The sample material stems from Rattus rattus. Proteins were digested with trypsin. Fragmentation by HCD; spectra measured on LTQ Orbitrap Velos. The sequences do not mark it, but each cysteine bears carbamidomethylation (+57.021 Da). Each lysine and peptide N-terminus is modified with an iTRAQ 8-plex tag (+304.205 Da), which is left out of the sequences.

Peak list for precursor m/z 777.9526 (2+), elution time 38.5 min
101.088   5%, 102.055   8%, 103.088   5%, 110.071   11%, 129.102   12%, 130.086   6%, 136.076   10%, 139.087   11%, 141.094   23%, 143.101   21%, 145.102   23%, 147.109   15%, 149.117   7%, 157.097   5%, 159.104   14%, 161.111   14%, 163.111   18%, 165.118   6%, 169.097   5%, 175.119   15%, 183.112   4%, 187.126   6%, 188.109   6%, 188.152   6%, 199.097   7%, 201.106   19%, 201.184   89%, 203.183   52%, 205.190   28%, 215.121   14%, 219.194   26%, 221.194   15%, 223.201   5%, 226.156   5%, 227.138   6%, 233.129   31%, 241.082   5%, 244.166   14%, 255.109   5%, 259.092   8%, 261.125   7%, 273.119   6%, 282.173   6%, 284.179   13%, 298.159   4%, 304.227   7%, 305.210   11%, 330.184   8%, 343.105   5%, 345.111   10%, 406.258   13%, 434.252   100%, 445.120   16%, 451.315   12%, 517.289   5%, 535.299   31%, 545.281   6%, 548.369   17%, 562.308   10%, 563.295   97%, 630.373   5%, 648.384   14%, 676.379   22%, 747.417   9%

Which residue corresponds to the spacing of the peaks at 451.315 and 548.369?
Delta = 97.054; match: proline (P) (residue mass 97.053).

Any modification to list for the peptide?
Nope.

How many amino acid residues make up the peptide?
8 amino acid residues.

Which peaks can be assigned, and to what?
451.315 is y1 +K; 548.369 is y2 +P; 434.252 is b1 +E; 563.295 is b2 +E; 676.379 is b3 +L; 747.417 is b4 +A; 545.281 is b2-H2O; 406.258 is a1; 535.299 is a2; 648.384 is a3; 102.055 is imm. E; 136.076 is imm. Y; 305.210 is whole tag

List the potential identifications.
EELAPYPK - 99%

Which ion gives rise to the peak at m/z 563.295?
It is b2 at m/z 563.295: the first 2 residues (EE), charge 1+.

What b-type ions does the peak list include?
b1, b2, b3 and b4.

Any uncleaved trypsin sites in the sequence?
No.